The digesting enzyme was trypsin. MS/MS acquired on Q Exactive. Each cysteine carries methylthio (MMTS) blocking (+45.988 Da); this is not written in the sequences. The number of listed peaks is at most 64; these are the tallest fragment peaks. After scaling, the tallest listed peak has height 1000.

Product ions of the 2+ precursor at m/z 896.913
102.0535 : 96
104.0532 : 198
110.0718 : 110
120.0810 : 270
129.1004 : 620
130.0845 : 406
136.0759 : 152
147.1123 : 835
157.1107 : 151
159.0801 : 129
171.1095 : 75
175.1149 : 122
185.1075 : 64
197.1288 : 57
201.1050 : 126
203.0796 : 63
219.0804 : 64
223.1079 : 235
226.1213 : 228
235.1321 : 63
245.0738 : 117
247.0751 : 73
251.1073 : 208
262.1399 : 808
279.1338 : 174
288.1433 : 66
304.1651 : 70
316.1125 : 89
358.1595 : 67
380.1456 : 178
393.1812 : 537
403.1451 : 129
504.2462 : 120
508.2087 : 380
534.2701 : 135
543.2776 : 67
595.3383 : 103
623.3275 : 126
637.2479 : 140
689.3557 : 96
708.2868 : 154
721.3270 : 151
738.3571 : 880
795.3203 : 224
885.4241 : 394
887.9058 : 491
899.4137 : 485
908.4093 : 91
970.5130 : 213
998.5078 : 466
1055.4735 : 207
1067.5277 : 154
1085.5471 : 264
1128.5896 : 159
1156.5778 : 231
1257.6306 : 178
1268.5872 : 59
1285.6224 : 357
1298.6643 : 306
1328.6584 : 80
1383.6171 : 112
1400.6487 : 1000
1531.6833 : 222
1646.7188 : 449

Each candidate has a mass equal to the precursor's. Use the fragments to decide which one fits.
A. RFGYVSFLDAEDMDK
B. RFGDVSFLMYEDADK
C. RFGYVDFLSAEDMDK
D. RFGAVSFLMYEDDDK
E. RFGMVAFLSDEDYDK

Selected: C, RFGYVDFLSAEDMDK. Matched b and y ions: 15 for A, 4 for B, 20 for C, 4 for D and 4 for E.

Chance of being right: 0.99
Fragment annotation: b12+ at 1400.6487, b6+ at 738.3571, y1+ at 147.1123, y2+ at 262.1399, y3+ at 393.1812, parent-H2O++ at 887.9058, b8+ at 998.5078, b14+ at 1646.7188, y1-NH3+ at 130.0845, b7+ at 885.4241, y4+ at 508.2087, b11+ at 1285.6224, imm F at 120.0810, b9+ at 1085.5471, b10+ at 1156.5778, y7+ at 795.3203, b13+ at 1531.6833, a8+ at 970.5130, y9+ at 1055.4735, imm M at 104.0532, a11+ at 1257.6306, a10+ at 1128.5896, b9-H2O+ at 1067.5277, y6+ at 708.2868, imm Y at 136.0759, b6-NH3+ at 721.3270, y5+ at 637.2479, b9-H2O++ at 534.2701, int SAED at 403.1451, b5+ at 623.3275, b12-NH3+ at 1383.6171, a5+ at 595.3383, imm E at 102.0535, y8+ at 908.4093, int AED at 316.1125, int DM at 247.0751, b9++ at 543.2776, int DM-CO at 219.0804, b11-NH3+ at 1268.5872